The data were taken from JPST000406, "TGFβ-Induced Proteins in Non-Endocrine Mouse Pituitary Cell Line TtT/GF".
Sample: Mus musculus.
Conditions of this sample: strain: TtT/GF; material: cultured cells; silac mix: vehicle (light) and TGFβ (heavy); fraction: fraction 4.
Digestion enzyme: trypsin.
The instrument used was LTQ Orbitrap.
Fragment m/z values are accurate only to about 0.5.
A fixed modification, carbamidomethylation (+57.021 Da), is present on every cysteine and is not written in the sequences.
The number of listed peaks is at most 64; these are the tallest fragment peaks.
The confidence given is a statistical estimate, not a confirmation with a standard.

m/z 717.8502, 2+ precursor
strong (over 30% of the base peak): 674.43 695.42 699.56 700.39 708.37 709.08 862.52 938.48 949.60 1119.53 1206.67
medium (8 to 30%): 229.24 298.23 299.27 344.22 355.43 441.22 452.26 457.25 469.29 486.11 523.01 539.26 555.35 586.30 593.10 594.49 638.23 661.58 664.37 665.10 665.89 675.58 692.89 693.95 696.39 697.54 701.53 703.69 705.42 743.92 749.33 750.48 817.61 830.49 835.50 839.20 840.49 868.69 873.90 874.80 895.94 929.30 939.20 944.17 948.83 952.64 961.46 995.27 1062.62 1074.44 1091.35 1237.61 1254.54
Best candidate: NNSGLSFEELYR(+6)
Reliability: secure, 99%
Alternatives: none
Calculated monoisotopic mass: 1433.6882 Da
Precursor neutral mass: 1433.686 Da
Residues whose order the peaks leave open: F7-E8
Marked peaks:
- 229.24: b2
- 298.23: b3-H2O
- 344.22: y2
- 457.25: y3
- 469.29: b5-NH3
- 486.11: b5
- 555.35: b6-H2O
- 586.30: y4
- 708.37: precursor-H2O^2
- 862.52: y6
- 949.60: y7
- 961.46: b9-NH3
- 1062.62: y8
- 1074.44: b10-NH3
- 1091.35: b10
- 1119.53: y9
- 1206.67: y10
- 1237.61: b11-NH3
- 1254.54: b11